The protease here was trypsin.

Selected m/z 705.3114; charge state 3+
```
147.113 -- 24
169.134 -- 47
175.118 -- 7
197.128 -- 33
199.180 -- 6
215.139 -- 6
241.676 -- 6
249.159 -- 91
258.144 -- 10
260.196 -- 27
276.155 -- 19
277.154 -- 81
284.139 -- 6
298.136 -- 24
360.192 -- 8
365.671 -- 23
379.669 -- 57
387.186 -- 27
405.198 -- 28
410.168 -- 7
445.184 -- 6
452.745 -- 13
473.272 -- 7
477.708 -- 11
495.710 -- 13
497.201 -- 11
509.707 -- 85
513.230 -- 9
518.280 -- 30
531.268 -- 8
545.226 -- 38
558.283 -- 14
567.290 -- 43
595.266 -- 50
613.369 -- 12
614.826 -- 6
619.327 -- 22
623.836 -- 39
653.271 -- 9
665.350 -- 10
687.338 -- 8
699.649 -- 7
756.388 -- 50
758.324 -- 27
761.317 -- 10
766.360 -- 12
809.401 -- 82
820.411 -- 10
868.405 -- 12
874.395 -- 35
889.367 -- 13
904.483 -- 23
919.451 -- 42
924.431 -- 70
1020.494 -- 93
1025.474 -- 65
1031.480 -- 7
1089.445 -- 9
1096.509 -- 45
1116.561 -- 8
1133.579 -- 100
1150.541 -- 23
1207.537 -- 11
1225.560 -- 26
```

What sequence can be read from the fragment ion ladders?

The precursor, m/z 705.3114 with charge state 3+, has neutral mass 2112.912 Da.

y ions: C-terminus first, starting mass water plus a proton (19.018):
y1 147.113: +128.095 = K
y2 276.155: +129.042 = E
y3 405.198: +129.043 = E
y4 518.280: +113.082 = L/I
y5 665.350: +147.070 = F
y7 809.401: +144.051 = possibly G + S (order not shown)
y8 924.431: +115.030 = D
y9 1025.474: +101.043 = T
y10 1096.509: +71.035 = A
y11 1225.560: +129.051 = E
Gap between the last y ion and the whole peptide (MH+): 888.36 = a gap, left open

With a proton (1.007) as the starting point, the b ladder from the N-terminus reads:
b2 197.128: +196.121 = possibly P + V (order not shown)
b ion 595.266: +398.138 = a gap, left open
b ion 758.324: +163.058 = Y
b ion 889.367: +131.043 = M
b ion 1089.445: +200.078 = possibly A + E, or C + P (order not shown)

What the steps support is [196.121][398.138]YMEATD[144.051]FLEEK; they leave the rest open. I and L are not distinguished.

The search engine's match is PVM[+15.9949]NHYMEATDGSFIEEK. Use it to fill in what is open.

196.121: PV, 196.121 by calculation
398.138: M[+15.9949]NH, 398.137 by calculation
144.051: GS, 144.053 by calculation
Total: 2112.913 Da calculated, 2112.912 Da from the precursor.

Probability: 98%
Peak identities: y1 at 147.113 | a2 at 169.134 | b2 at 197.128 | y2-H2O at 258.144 | y2 at 276.155 | b5++ at 298.136 | b6++ at 379.669 | y3-H2O at 387.186 | y3 at 405.198 | b7++ at 445.184 | b8++ at 509.707 | y4 at 518.280 | b5-CH4SO at 531.268 | b9++ at 545.226 | b5 at 595.266 | b11++ at 653.271 | y5 at 665.350 | b6 at 758.324 | y7 at 809.401 | b7 at 889.367 | y8 at 924.431 | y9 at 1025.474 | b9 at 1089.445 | y10 at 1096.509 | y11-H2O at 1207.537 | y11 at 1225.560